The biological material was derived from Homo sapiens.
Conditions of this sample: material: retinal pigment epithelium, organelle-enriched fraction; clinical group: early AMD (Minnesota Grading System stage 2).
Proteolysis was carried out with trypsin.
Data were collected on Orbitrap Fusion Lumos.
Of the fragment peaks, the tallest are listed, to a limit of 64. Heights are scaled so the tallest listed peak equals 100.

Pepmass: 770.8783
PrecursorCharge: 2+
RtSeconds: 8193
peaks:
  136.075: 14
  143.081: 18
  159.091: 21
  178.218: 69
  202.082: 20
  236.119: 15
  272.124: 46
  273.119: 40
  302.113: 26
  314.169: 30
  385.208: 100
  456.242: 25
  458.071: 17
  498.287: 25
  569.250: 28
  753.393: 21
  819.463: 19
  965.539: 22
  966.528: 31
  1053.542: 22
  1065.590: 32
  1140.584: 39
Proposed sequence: WDVSSFFQQIQR, probability 90%
Mass error: -3.2 ppm
Matched intensity: 23%
Order not shown by the fragments: W1-D2, F7-R12
Assignments:
imm. W: 159.091
b2: 302.113
y6: 819.463
y7: 966.528
y8: 1053.542
y9: 1140.584